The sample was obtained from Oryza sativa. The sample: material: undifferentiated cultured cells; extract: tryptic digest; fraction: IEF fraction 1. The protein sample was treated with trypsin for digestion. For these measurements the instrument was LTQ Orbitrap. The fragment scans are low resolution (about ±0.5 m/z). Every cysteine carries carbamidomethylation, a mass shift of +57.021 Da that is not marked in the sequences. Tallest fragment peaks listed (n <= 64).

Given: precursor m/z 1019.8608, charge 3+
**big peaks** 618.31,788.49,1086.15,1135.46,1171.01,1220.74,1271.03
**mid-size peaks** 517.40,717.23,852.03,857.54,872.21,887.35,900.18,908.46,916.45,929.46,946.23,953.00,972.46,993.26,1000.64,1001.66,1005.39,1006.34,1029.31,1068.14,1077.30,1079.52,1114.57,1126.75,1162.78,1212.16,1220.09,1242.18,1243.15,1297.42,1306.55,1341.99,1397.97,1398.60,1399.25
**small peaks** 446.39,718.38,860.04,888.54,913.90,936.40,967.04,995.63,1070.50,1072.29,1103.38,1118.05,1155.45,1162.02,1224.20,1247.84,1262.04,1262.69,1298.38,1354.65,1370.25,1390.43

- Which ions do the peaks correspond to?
  y4+ 446.39
y5+ +A 517.40
y6+ +T 618.31
y7+ +V 717.23
y8+ +A 788.49
y9+ +V 887.35
y10+ +L 1000.64
y11+ +N 1114.57
y17++ 916.45
y18++ +T 967.04
y20++ +KP 1079.52
b16++ 852.03
b17++ +L 908.46
b18++ +Q 972.46
b19++ +N 1029.31
b20++ +L 1086.15
b21++ +V 1135.46
b22++ +A 1171.01
b23++ +V 1220.74
b24++ +T 1271.03
b25++ +A 1306.55
b26++ +A 1341.99
b27++ +L 1398.60
y20-H2O++ 1070.50
b21-H2O++ 1126.75
b22-H2O++ 1162.02
b24-H2O++ 1262.04
b9+ or b17-NH3++ 900.18
b13+ or b25-H2O++ 1297.42
y7+ 13C 718.38
y9+ 13C 888.54

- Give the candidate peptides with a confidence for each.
  - AVTDIVDGEKPTAEEFLQNLVAVTAALDK	99%

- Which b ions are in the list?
  b16, b17, b18, b19, b20, b21, b22, b23, b24, b25, b26 and b27.

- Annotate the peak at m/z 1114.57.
  The ion y11+ accounts for m/z 1114.57: the last 11 residues (NLVAVTAALDK), charge 1+.

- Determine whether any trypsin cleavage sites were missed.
  Zero missed sites.